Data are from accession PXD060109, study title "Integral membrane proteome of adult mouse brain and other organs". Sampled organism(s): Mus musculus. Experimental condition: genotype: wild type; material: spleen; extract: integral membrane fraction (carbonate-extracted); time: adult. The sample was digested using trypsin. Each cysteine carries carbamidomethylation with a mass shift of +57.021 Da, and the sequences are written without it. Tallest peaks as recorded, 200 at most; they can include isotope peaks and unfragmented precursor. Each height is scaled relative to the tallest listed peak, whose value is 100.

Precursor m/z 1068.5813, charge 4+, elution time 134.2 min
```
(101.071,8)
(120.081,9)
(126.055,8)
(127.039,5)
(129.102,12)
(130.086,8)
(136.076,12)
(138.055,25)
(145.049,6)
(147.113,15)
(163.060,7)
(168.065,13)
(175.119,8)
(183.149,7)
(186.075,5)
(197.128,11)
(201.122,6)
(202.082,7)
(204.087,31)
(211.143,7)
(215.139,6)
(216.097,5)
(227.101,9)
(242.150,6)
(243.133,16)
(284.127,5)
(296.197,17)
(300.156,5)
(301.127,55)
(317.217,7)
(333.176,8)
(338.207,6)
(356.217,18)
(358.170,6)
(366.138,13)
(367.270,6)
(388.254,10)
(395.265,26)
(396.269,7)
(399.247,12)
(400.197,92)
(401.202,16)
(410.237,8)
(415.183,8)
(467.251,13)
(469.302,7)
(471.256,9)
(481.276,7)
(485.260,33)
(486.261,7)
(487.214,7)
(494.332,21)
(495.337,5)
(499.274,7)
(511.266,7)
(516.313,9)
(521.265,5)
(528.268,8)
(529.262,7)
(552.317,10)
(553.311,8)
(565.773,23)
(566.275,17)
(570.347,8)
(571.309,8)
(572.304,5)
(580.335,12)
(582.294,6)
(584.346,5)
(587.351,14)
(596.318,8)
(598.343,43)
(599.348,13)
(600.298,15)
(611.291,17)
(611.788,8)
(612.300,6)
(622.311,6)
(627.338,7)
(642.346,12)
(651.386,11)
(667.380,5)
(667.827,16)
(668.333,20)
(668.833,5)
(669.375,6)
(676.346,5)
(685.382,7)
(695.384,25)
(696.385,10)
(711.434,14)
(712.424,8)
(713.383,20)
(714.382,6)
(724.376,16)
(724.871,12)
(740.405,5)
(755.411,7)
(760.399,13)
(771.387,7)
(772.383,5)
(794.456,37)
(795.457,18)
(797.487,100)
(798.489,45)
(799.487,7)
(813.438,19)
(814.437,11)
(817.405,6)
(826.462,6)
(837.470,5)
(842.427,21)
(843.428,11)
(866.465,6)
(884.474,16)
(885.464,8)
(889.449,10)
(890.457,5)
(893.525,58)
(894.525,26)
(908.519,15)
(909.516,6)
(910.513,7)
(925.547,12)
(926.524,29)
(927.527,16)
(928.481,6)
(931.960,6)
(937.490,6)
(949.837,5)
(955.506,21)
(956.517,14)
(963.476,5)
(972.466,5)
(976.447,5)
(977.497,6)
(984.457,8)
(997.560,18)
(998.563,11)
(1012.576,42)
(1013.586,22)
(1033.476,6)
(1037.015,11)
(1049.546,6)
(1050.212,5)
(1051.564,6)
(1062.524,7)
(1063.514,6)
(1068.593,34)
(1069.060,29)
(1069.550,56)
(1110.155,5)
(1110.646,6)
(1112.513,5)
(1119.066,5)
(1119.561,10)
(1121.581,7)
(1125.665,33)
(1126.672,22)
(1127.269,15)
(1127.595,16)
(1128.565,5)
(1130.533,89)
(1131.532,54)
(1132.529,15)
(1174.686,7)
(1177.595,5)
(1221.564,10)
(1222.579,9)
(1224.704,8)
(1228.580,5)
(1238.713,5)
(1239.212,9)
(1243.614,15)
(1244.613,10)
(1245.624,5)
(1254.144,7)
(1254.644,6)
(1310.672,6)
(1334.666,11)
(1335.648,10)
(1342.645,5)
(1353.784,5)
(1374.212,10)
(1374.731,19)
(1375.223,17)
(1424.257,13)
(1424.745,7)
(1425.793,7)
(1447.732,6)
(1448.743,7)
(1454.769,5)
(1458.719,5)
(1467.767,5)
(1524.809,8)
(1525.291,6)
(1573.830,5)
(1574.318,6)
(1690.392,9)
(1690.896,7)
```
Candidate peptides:
1) YHVPVVVVPEGSTSDTQEQAILRLQVSNVLSQPLAQAAVK, probable
Modified residues: none | Chemical formula: C189H312N52O60 | Precursor error: -0.0 ppm | Backbone bonds with an ion: 22 of 39 | Source protein: Dolichyl-diphosphooligosaccharide--protein glycosyltransferase subunit 2 (Rpn2, Q9DBG6) | Organism: Mus musculus | Order not fixed by the main ion series: Y1-H2, P4-V5, P9-E10, G11-Q17, E18-Q19, L22-Q25, S27-V29, P33-L34, A38-V39
Fragment annotation: 101.07 Q immonium, 129.10 y1-H2O, 130.09 y1-NH3, 136.08 Y immonium, 147.11 y1, 242.15 int AAV, 296.20 int VPV, 301.13 b2, 317.22 y3, 388.25 y4, 395.27 int VPVV, 396.27 int VPVV+i, 399.25 y8^2, 400.20 b3, 401.20 b3+i, 410.24 int QPLA, 481.28 int PLAQA, 487.21 int TQEQ, 494.33 int PVVVV, 495.34 int PVVVV+i, 516.31 y5, 552.32 int PLAQAA, 587.35 y6, 596.32 b5, 695.38 b6, 696.39 b6+i, 794.46 b7, 795.46 b7+i, 797.49 y8, 798.49 y8+i, 799.49 y8+2i, 889.45 b17-H2O^2, 893.53 b8, 894.53 b8+i, 908.52 y9-NH3, 909.52 y9-NH3+i, 910.51 y9-NH3+2i, 925.55 y9, 1012.58 y10, 1013.59 y10+i, 1049.55 b29^3, 1051.56 y30^3, 1062.52 b20^2, 1110.16 y21^2, 1119.07 b21^2, 1119.56 b21^2+i, 1125.67 y11, 1126.67 y11+i, 1238.71 y23^2, 1239.21 y23^2+i, 1374.21 b25^2, 1425.79 y14, 1573.83 b29^2, 1574.32 b29^2+i
Another precursor seems to contribute: RYQQALETCALLADLDVLPGGDQTEIGEK (3+, m/z 1068.54): 333.18 y3, 676.35 y6, 1033.48 y10, 1130.53 y11, 1221.56 b10, 1243.61 y12, 1447.73 b12